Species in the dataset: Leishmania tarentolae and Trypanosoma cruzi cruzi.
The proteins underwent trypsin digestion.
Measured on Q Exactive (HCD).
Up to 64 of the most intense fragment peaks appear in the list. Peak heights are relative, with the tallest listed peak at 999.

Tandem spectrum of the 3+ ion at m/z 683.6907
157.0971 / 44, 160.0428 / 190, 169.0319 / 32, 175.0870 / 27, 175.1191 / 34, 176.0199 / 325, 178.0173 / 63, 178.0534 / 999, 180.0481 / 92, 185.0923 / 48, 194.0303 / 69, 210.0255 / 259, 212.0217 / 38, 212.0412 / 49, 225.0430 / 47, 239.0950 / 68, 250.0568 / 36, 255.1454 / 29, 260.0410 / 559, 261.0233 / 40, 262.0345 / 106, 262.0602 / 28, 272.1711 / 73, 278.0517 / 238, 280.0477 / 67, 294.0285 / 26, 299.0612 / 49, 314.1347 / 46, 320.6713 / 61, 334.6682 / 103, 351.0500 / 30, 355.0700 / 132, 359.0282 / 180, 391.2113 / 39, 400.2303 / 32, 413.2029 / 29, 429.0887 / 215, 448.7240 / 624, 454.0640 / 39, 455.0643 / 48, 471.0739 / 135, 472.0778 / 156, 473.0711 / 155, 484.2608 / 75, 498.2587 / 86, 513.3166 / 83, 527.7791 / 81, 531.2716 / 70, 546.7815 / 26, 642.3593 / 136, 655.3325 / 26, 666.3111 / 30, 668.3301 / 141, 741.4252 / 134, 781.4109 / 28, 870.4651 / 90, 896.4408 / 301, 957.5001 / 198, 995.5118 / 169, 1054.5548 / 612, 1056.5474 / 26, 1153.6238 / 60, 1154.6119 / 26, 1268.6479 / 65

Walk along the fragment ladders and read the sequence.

At charge 3+, a precursor m/z of 683.6907 gives a neutral mass of 2048.050 Da.

The y ladder begins at 19.018 (water plus a proton) and is read from the C-terminus:
y1 175.1191: +156.1013 = R
y2 272.1711: +97.0520 = P
y3 400.2303: +128.0592 = Q
y4 513.3166: +113.0863 = L/I
y5 642.3593: +129.0427 = E
y6 741.4252: +99.0659 = V
y7 870.4651: +129.0399 = E
y8 957.5001: +87.0350 = S
y9 1054.5548: +97.0547 = P
y10 1153.6238: +99.0690 = V
y11 1268.6479: +115.0241 = D
From the last y ion to the intact peptide (MH+): 780.41 = an unassigned stretch

Starting from a proton (1.007), the b series reads from the N-terminus:
b 531.2716: +530.2643 = an unassigned stretch
b 668.3301: +137.0585 = H
b 781.4109: +113.0808 = L/I
b 896.4408: +115.0299 = D
b 995.5118: +99.0710 = V

From these steps alone: {530.2643}HLDVPSEVELQPR. I and L are not distinguished.

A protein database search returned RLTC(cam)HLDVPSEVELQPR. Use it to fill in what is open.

- RLTC(cam): calculated 530.264, observed 530.2643
The whole peptide comes to 2048.047 Da, against 2048.050 measured.

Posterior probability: 99%
Fragment matches: 448.7240: b7^2; 1054.5548: y9; 896.4408: b7; 957.5001: y8; 995.5118: b8; 668.3301: b5; 642.3593: y5; 741.4252: y6; 334.6682: b5^2; 870.4651: y7; 498.2587: b8^2; 513.3166: y4; 527.7791: y9^2; 272.1711: y2; 531.2716: b4; 1268.6479: y11; 1153.6238: y10; 314.1347: PSE internal; 391.2113: b6^2; 175.1191: y1; 400.2303: y3; 413.2029: VPSE internal; 255.1454: y2-NH3; 781.4109: b6; 655.3325: PSEVEL internal; 546.7815: b9^2